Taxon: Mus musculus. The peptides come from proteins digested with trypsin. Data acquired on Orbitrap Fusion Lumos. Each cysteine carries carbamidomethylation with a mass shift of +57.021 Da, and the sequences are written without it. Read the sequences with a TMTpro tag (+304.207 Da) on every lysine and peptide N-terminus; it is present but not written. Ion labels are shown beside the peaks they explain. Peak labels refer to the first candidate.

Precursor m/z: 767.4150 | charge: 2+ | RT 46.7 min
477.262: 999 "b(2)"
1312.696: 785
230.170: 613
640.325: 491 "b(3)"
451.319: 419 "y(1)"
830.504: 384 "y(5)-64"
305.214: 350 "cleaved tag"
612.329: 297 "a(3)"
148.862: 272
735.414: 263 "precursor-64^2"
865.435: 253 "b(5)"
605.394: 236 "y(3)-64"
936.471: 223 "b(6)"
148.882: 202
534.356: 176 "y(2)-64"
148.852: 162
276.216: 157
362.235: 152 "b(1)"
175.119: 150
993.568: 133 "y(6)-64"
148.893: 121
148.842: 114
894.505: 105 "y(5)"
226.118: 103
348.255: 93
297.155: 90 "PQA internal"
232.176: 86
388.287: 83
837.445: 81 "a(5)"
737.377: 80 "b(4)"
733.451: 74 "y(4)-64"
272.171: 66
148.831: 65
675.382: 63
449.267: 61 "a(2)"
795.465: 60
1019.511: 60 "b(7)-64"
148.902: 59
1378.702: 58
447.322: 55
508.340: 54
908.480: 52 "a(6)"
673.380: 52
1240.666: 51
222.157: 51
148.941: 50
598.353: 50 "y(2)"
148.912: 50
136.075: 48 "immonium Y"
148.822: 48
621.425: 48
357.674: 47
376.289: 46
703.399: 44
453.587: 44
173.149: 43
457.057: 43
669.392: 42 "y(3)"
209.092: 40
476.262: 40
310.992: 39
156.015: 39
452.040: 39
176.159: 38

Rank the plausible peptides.
1. GDYPQAM[Oxidation]K: high, 99%